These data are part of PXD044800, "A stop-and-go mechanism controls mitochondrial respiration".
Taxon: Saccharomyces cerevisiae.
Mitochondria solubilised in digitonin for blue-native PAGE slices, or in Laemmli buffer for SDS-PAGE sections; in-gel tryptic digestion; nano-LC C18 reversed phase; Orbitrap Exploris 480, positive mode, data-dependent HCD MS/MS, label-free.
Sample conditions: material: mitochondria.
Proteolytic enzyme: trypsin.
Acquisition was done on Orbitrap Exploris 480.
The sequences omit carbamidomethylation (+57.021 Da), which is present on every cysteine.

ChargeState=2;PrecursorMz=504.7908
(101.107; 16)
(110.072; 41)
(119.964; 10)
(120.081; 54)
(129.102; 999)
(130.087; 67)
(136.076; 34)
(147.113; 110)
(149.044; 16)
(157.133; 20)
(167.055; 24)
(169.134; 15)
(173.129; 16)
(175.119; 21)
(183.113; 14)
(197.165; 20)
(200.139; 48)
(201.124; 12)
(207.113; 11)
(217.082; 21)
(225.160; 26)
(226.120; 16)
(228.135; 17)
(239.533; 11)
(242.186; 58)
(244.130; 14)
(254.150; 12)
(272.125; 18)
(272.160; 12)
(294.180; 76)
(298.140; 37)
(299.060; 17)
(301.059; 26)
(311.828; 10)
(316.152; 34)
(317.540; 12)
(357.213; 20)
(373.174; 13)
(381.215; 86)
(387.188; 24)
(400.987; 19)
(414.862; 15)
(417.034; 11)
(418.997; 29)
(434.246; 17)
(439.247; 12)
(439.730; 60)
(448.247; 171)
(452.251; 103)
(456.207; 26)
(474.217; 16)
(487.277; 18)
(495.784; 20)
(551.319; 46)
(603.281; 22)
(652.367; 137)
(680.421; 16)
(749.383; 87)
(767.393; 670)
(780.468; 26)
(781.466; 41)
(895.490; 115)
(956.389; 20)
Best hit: LKDTVASFK - very high, 99%
Modified residues: none
Precursor error: +1.9 ppm
Cleavages seen: 8 of 8
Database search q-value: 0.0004
Protein: ATP synthase subunit beta, mitochondrial (ATP2, P00830)
Protein positions: 467-475
Taxon: Saccharomyces cerevisiae
Precursor neutral mass: 1007.567 Da
Residues whose order the peaks leave open: none
Annotation:
(101.107; 16) "imm K"
(110.072; 41) "n/a"
(119.964; 10) "n/a"
(120.081; 54) "imm F"
(129.102; 999) "y1-H2O"
(130.087; 67) "y1-NH3"
(136.076; 34) "n/a"
(147.113; 110) "y1"
(149.044; 16) "n/a"
(157.133; 20) "n/a"
(167.055; 24) "n/a"
(169.134; 15) "n/a"
(173.129; 16) "internal TV-CO"
(175.119; 21) "n/a"
(183.113; 14) "internal TV-H2O"
(197.165; 20) "n/a"
(200.139; 48) "n/a"
(201.124; 12) "internal TV"
(207.113; 11) "n/a"
(217.082; 21) "internal DT"
(225.160; 26) "b2-NH3"
(226.120; 16) "n/a"
(228.135; 17) "n/a"
(239.533; 11) "n/a"
(242.186; 58) "b2"
(244.130; 14) "internal KD"
(254.150; 12) "internal TVA-H2O"
(272.125; 18) "n/a"
(272.160; 12) "internal TVA"
(294.180; 76) "y2"
(298.140; 37) "internal DTV-H2O"
(299.060; 17) "n/a"
(301.059; 26) "n/a"
(311.828; 10) "n/a"
(316.152; 34) "internal DTV"
(317.540; 12) "n/a"
(357.213; 20) "b3"
(373.174; 13) "n/a"
(381.215; 86) "y3"
(387.188; 24) "internal DTVA"
(400.987; 19) "n/a"
(414.862; 15) "n/a"
(417.034; 11) "n/a"
(418.997; 29) "n/a"
(434.246; 17) "n/a"
(439.247; 12) "y8-H2O^2"
(439.730; 60) "y8-NH3^2"
(448.247; 171) "y8^2"
(452.251; 103) "y4"
(456.207; 26) "n/a"
(474.217; 16) "n/a"
(487.277; 18) "n/a"
(495.784; 20) "parent-H2O^2"
(551.319; 46) "y5"
(603.281; 22) "n/a"
(652.367; 137) "y6"
(680.421; 16) "n/a"
(749.383; 87) "y7-H2O"
(767.393; 670) "y7"
(780.468; 26) "n/a"
(781.466; 41) "n/a"
(895.490; 115) "y8"
(956.389; 20) "n/a"